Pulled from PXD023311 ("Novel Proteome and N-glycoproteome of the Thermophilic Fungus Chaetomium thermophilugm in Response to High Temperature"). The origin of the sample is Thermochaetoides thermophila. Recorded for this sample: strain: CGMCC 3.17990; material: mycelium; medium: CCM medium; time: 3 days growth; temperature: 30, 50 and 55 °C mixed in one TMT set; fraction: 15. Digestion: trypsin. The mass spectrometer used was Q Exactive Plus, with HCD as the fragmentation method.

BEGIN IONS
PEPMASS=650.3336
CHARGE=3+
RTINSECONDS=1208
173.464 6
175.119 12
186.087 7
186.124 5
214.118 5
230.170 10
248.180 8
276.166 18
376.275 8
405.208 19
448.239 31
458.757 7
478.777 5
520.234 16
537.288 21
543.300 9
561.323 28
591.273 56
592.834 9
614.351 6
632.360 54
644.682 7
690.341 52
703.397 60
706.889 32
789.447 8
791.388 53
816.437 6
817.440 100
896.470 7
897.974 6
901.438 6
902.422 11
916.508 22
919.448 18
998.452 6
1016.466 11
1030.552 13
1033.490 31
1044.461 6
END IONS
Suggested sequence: (tmt)-W(diox)LAANVNQTVADETR, 0.90
PTMs: a TMT 6/10/11-plex tag on the N-terminus and dioxidation on W1
Bonds covered: 14 of 14
Species: Chaetomium thermophilum
Neutral mass: 1947.979 Da
Ion assignments:
* 175.119 = y1
* 186.087 = int(AN)
* 186.124 = int(NV-CO)
* 214.118 = int(NV)
* 230.170 = whole tag
* 276.166 = y2
* 405.208 = y3
* 448.239 = b1
* 520.234 = y4
* 561.323 = b2
* 591.273 = y5
* 614.351 = b3-H2O
* 632.360 = b3
* 690.341 = y6
* 703.397 = b4
* 789.447 = a5
* 791.388 = y7
* 817.440 = b5
* 901.438 = y8-H2O
* 902.422 = y8-NH3
* 916.508 = b6
* 919.448 = y8
* 1016.466 = y9-NH3
* 1030.552 = b7
* 1033.490 = y9